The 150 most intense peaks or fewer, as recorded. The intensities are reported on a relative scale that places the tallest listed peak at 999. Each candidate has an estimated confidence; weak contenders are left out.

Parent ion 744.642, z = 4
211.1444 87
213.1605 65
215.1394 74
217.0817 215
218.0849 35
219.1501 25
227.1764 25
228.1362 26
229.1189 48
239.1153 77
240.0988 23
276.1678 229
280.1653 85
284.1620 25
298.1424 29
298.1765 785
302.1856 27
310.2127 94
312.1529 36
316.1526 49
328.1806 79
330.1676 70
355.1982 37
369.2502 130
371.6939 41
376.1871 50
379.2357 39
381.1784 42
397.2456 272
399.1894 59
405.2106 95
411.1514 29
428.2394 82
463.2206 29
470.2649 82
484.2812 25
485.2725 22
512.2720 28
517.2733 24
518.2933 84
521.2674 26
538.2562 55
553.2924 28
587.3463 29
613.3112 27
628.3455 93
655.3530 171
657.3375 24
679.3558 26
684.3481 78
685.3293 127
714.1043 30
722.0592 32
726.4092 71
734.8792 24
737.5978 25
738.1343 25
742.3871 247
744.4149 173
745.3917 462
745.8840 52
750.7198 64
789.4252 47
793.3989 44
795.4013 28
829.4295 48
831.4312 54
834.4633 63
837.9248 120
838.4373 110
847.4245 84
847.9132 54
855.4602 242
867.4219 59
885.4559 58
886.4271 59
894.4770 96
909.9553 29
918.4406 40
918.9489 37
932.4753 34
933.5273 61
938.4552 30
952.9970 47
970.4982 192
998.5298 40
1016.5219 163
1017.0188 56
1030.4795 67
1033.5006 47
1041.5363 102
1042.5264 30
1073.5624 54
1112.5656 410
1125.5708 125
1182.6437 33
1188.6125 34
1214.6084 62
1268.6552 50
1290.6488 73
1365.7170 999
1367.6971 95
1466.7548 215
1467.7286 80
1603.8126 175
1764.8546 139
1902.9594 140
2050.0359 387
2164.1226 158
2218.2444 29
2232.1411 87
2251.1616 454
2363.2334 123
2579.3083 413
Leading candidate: SPLVSELSLFDIAHTPGVAADLSHIETR
Chance of being right: 99%
Calculated monoisotopic mass: 2974.5400 Da
Share of listed intensity explained: 68%
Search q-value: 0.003
Source protein: Malate dehydrogenase (mdh2, Q7T334)
Organism: Danio rerio
Measured neutral mass: 2974.539 Da
Assigned peaks:
276.1678	y2
405.2106	y3
518.2933	y4
655.3530	y5
328.1806	y5++
742.3871	y6
371.6939	y6++
855.4602	y7
428.2394	y7++
970.4982	y8
1041.5363	y9
521.2674	y9++
1112.5656	y10
1268.6552	y12
1365.7170	y13
1466.7548	y14
1603.8126	y15
837.9248	y16++
894.4770	y17++
1902.9594	y18
2050.0359	y19
1125.5708	y21++
750.7198	y21+++
2363.2334	y22
831.4312	y23+++
2579.3083	y24
298.1765	b3
397.2456	b4
484.2812	b5
613.3112	b6
726.4092	b7
1188.6125	b11
838.4373	y7-NH3
512.2720	y9-H2O++
793.3989	y15-H2O++
829.4295	y16-NH3++
885.4559	y17-H2O++
1016.5219	y19-H2O++
1073.5624	y20-NH3++
2232.1411	y21-H2O
280.1653	b3-H2O
379.2357	b4-H2O
369.2502	a4
211.1444	internal-PL
213.1605	internal-LV
217.0817	internal-SE
228.1362	internal-GVA
229.1189	internal-DI
239.1153	internal-HT
298.1424	internal-VSE-H2O
310.2127	internal-PLV
312.1529	internal-SEL-H2O
316.1526	internal-VSE
330.1676	internal-SEL
355.1982	internal-TPGV
376.1871	internal-LFD
463.2206	internal-SLFD
218.0849	internal-SE 13C
1017.0188	y19-H2O++ 13C

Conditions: Taxonomy: Danio rerio. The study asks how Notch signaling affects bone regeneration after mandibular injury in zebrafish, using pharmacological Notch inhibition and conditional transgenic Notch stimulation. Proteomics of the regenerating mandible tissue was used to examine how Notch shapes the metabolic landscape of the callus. Experimental condition: material: regenerating mandible tissue. Digest: trypsin. Analysis was carried out on Q Exactive HF. Fragment m/z values are singly charged equivalents where a charge could be assigned, and as recorded otherwise.